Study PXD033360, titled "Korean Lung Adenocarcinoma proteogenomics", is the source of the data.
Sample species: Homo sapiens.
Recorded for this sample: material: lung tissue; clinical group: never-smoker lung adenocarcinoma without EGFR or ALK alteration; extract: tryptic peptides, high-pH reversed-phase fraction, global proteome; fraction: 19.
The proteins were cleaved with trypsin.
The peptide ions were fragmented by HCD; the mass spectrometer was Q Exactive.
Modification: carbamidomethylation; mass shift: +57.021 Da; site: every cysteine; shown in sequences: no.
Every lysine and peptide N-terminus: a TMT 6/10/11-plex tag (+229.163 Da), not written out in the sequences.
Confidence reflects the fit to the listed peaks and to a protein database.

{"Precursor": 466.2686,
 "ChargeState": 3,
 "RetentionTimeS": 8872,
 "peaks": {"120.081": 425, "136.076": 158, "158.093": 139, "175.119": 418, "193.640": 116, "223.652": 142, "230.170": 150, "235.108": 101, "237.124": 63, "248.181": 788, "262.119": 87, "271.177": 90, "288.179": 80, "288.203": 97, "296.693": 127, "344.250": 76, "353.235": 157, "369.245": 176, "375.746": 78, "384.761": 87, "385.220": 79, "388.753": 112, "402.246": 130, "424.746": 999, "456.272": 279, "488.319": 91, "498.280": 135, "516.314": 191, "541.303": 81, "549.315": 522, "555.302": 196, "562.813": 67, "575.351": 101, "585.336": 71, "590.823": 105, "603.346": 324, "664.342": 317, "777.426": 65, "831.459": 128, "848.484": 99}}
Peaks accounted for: 175.119 = y1; 288.203 = y2; 402.246 = y3; 549.315 = y4; 664.342 = y5; 777.426 = y6; 193.640 = b1^2+; 848.484 = b5; 424.746 = b5^2+; 498.280 = b6^2+; 555.302 = b7^2+; 158.093 = y1-17; 271.177 = y2-17; 385.220 = y3-17; 516.314 = b2-17; 603.346 = b3-17; 831.459 = b5-17; 235.108 = FS internal; 262.119 = FN internal; 120.081 = imm F; 230.170 = tag ion
Call: RFSLDFNLR [near certain]
Modified residues: only the fixed ones
Formula: C61[13C]4H102N17[15N]O16
Calculated monoisotopic mass: 1395.7826 Da
Precursor mass error: +1.0 ppm
Matched intensity: 63%
Precursor neutral mass: 1395.784 Da